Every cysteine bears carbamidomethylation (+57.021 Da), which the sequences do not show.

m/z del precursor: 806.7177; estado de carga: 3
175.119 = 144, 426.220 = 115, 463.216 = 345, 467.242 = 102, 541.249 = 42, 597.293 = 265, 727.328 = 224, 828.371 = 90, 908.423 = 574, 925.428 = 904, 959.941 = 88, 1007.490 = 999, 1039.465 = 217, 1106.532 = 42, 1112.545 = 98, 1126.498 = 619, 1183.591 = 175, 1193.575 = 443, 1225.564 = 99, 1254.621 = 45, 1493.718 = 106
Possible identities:
#1 RYFPQSEVWVSNPTWDNHR, probability 99%
Monoisotopic mass: 2417.1301 Da
Precursor mass error: +0.5 ppm
Intensity explained: 92%
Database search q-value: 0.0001
Order taken from the database: R1-F3, P4-E7, N17-H18
Identified fragments:
175.12,y1
426.22,y3
463.22,y7++
467.24,b3
541.25,y4
597.29,b9++
727.33,y5
828.37,y6
908.42,b7
925.43,y7
1007.49,b8
1039.47,y8
1126.50,y9
1193.58,b9
1225.56,y10
1493.72,b12

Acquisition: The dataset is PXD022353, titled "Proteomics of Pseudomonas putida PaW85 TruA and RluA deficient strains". The sample was sourced from Pseudomonas putida KT2440. The sample was digested using trypsin. The instrument used was LTQ Orbitrap XL.